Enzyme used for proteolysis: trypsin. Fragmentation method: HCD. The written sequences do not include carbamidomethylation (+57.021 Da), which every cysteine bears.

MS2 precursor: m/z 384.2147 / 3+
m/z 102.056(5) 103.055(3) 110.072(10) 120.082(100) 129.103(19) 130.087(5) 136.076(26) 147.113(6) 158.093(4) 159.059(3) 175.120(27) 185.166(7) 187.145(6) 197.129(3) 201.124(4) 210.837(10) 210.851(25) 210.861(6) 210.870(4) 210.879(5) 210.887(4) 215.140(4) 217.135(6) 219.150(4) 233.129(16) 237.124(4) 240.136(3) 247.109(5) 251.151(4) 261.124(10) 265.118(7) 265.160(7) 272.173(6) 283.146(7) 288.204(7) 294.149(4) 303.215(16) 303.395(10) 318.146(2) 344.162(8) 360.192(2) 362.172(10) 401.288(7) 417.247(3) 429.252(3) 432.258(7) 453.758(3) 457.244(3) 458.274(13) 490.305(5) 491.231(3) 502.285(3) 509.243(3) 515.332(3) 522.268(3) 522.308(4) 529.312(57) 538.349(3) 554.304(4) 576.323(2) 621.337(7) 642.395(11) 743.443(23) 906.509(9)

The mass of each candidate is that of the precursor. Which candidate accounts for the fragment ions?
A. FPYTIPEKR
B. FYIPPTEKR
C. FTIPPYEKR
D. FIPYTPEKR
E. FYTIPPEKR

Candidate A. b and y ion matches: 11 for A, 4 for B, 4 for C, 6 for D and 6 for E.

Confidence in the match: high, 99%
Fragment matches:
175.120	y1
303.215	y2
432.258	y3
529.312	y4
265.160	y4++
642.395	y5
743.443	y6
906.509	y7
453.758	y7++
502.285	y8++
509.243	b4
158.093	y1-NH3
491.231	b4-H2O
217.135	a2
187.145	int TI-CO
197.129	int TI-H2O
215.140	int TI
233.129	int PY-CO
237.124	int YT-CO
247.109	int YT-H2O
261.124	int PY
265.118	int YT
344.162	int PYT-H2O
362.172	int PYT
102.056	imm(E)
120.082	imm(F)
136.076	imm(Y)